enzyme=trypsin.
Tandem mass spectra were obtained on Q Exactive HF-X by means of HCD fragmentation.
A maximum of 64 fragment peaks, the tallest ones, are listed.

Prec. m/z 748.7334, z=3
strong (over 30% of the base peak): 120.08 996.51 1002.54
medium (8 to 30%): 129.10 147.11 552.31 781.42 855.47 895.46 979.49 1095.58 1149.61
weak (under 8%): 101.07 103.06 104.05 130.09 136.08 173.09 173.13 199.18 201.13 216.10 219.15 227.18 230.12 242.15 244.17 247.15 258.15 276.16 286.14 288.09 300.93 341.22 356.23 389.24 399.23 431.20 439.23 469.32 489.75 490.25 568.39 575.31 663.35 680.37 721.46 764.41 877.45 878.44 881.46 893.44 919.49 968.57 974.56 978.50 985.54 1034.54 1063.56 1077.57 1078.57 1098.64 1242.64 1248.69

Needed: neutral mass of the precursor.
2243.178 Da. Working: subtract the proton mass 1.00728 from the m/z, then multiply by 3.

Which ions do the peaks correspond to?
147.11 y1+, 276.16 y2+, 389.24 y3+, 552.31 y4+, 680.37 y5+, 781.42 y6+, 895.46 y7+, 996.51 y8+, 1095.58 y9+, 1242.64 y10+, 356.23 b3+, 469.32 b4+, 568.39 b5+, 855.47 b8+, 1002.54 b9+, 1149.61 b10+, 575.31 b10++, 1248.69 b11+, 129.10 y1-H2O+, 130.09 y1-NH3+, 258.15 y2-H2O+, 663.35 y5-NH3+, 877.45 y7-H2O+, 878.44 y7-NH3+, 439.23 y7-H2O++, 978.50 y8-H2O+, 979.49 y8-NH3+, 489.75 y8-H2O++, 1077.57 y9-H2O+, 1078.57 y9-NH3+, 173.13 int. VT-CO, 201.13 int. VT, 216.10 int. TN, 219.15 int. FV-CO, 230.12 int. TQ, 242.15 int. QL, 247.15 int. FV, 288.09 int. GDD, 341.22 int. VQL, 101.07 imm(Q), 120.08 imm(F), 136.08 imm(Y), 490.25 y8-H2O++ isotope

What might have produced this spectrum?
KVQLVGDDFFVTNTQYLEK, probability 99%

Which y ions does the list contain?
y1, y2, y3, y4, y5, y6, y7, y8, y9 and y10.